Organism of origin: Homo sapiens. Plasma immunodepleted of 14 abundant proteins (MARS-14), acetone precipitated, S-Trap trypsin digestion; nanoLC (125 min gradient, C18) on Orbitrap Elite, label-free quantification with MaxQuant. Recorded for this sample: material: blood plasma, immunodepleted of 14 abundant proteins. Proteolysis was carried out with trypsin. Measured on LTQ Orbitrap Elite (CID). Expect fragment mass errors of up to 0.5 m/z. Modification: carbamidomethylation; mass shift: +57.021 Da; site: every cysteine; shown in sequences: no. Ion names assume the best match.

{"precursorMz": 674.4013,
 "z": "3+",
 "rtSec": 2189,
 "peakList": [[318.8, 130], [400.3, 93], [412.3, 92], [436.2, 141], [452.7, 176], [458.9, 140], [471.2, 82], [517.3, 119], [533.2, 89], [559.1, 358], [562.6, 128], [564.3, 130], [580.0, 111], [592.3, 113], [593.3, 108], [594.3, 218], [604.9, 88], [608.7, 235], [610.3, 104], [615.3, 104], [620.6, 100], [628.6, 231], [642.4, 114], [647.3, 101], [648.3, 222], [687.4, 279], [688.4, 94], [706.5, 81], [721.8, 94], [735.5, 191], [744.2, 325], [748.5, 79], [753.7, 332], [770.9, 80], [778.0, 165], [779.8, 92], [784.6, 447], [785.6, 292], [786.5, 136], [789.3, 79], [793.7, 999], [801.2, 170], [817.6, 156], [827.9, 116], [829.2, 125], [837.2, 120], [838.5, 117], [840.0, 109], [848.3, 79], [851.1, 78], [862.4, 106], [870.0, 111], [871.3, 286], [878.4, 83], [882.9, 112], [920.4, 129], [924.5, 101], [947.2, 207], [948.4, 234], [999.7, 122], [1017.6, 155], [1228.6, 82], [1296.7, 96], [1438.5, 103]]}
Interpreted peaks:
m/z 793.7: b15^2
m/z 784.6: b15-H2O^2
m/z 744.2: b14^2
m/z 687.4: b13^2
m/z 648.3: y6
m/z 594.3: b5
m/z 436.2: y4
m/z 562.6: b11^2
m/z 999.7: y9
m/z 837.2: b16^2
m/z 517.3: y5-H2O
m/z 592.3: b17^3
m/z 770.9: y15^2
Putative peptide: RPVKLLSGGNTLHLVSTTK
ID confidence: confident
Molecular formula: C89H157N27O26 | Monoisotopic mass: 2020.1793 Da | Explained intensity: 32% | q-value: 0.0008 | From protein: Apolipoprotein B-100 (APOB, P04114) | Precursor neutral mass: 2020.182 Da | Residues the ladder does not order: R1-K4, L6-N10, L12-H13, T18-K19